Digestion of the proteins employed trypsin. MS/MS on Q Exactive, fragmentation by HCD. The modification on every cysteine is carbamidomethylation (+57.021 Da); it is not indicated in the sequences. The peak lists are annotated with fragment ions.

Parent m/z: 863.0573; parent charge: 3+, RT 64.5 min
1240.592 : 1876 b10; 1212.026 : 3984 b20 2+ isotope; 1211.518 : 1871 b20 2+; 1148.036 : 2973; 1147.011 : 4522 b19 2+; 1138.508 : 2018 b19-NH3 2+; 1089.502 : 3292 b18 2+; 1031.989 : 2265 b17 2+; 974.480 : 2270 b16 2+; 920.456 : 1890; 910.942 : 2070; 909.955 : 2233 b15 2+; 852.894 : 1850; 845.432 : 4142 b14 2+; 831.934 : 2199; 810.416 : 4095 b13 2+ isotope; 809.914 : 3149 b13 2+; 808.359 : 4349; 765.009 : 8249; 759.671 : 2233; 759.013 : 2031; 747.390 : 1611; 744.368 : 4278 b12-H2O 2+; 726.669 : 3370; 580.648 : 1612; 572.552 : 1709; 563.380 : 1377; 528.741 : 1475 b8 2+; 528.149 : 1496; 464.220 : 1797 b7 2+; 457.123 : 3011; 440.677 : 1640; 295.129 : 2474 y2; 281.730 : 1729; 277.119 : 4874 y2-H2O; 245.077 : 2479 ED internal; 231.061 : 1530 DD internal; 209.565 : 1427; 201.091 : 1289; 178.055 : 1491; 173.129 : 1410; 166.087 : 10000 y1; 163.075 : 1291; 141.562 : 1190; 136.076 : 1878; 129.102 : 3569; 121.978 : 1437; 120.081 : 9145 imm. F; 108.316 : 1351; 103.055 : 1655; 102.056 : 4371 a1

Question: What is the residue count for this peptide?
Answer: Length: 21 residues.

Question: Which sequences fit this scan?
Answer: ERQQQEQELAKHIAEEDDDEF
P(correct): 99%
Next best: none